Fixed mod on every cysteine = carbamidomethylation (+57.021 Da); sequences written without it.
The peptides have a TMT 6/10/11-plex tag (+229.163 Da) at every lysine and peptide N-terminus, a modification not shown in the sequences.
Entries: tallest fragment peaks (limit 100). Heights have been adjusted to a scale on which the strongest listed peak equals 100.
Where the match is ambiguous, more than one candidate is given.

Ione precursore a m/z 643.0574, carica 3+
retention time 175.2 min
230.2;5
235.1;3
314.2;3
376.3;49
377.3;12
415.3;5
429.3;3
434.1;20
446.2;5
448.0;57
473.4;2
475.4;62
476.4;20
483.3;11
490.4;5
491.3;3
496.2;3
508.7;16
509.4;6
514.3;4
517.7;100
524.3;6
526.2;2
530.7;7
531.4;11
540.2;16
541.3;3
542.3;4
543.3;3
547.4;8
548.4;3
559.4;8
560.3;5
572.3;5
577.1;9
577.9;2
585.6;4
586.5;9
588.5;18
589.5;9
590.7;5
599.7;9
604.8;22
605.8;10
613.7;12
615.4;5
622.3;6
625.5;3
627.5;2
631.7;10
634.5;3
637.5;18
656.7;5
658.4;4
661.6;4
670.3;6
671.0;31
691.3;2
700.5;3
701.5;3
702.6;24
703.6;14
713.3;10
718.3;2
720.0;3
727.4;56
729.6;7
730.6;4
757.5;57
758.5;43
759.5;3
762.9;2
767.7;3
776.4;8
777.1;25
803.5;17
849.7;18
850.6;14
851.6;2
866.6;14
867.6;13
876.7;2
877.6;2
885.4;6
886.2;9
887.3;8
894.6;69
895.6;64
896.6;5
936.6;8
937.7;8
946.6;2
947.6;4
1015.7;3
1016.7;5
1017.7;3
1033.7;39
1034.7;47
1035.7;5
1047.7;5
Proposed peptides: {"FLGPLHPSFNLVK": "almost certain, 99%"}
PTMs: only the fixed ones | Elemental formula: C88[13C]8H149N19[15N]2O20 | Calculated mass: 1926.1497 Da | Precursor mass error: +0.4 ppm | Matched intensity: 51% | Bond coverage: 10 of 12 | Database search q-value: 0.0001 | From protein: Patatin-like phospholipase domain-containing protein 2 (PNPLA2, Q96AD5) | Location: 80-92 | Organism: Homo sapiens | Neutral mass: 1926.150 Da
Peak annotations:
m/z 376.3: y1
m/z 448.0: b6^2+
m/z 475.4: y2
m/z 476.4: y2 M+1
m/z 490.4: b2
m/z 517.7: y7^2+ or y12^3+
m/z 540.2: b8^2+
m/z 547.4: b3
m/z 548.4: b3 M+1
m/z 577.1: y8-H2O^2+
m/z 588.5: y3
m/z 589.5: y3 M+1
m/z 613.7: b9^2+
m/z 637.5: prec-H2O^3+
m/z 702.6: y4
m/z 703.6: y4 M+1
m/z 727.4: b11^2+
m/z 757.5: b5
m/z 849.7: y5
m/z 894.6: b6
m/z 936.6: y6
m/z 1033.7: y7

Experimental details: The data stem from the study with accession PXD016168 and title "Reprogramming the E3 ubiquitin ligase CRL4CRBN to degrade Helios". Species of origin: Homo sapiens. Protein cleavage by trypsin. The instrument in this experiment was Orbitrap Fusion Lumos; ions were fragmented by CID. Fragment masses are of low resolution, good to about 0.5 m/z.